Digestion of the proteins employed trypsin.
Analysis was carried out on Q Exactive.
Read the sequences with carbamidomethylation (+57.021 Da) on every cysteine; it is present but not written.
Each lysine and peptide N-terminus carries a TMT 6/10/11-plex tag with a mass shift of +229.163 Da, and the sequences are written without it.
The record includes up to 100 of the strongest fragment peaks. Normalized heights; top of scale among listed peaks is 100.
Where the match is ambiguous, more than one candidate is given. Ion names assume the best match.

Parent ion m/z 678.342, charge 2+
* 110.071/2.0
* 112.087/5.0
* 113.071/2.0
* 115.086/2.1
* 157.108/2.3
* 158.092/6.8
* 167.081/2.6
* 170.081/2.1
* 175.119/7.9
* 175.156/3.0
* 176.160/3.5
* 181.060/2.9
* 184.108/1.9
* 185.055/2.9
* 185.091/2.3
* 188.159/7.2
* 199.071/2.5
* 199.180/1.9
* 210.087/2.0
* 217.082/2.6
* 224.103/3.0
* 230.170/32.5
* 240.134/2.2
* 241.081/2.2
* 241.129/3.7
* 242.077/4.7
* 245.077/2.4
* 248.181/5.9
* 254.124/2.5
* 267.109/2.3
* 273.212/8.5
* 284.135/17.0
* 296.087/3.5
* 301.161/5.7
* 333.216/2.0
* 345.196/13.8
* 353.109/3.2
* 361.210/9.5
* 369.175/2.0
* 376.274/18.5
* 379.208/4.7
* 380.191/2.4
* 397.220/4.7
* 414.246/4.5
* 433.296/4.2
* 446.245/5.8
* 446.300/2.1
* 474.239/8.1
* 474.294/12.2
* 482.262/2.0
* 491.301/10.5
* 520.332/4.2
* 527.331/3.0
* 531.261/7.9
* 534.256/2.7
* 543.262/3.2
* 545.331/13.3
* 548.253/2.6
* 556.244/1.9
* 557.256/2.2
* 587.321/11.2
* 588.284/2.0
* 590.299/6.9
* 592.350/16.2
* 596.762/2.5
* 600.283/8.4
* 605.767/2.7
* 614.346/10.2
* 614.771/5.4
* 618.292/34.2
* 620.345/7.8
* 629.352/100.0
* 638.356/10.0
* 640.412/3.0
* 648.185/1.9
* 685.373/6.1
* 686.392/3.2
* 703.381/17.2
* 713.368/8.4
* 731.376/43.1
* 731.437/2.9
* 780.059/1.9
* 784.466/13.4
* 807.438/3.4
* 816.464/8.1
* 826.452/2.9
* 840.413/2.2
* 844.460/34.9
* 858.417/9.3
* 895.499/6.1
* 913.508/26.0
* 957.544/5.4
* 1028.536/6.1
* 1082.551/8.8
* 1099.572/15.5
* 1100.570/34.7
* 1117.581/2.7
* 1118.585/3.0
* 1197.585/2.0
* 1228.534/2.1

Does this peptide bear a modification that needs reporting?
Yes. Modification(s): phosphorylation on S9.

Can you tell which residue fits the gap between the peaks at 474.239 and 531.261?
A residue mass of 57.021, that of glycine (G), matches the observed gap of 57.022.

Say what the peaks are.
629.352 precursor-H3PO4^2
731.376 b5
844.460 b6
618.292 b4
230.170 whole tag
913.508 y9-H3PO4
703.381 a5
345.196 b1
784.466 y8-H3PO4
713.368 b5-H2O
600.283 b4-H2O
474.239 b2
816.464 a6
531.261 b3
175.119 y1
590.299 a4
158.092 y1-NH3
446.245 a2
301.161 y3-H3PO4
957.544 b7
112.087 imm R-NH3
414.246 y4-H3PO4
640.412 y6-H3PO4
527.331 y5-H3PO4
826.452 b6-H2O
157.108 y1-H2O

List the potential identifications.
DEGSLLLGS[Phospho]R
Certainty: near certain, 99%

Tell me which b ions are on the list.
b1, b2, b3, b4, b5, b6 and b7.

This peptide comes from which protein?
Leucine-rich repeat-containing protein 41 (LRRC41, Q15345), residues 278 to 287.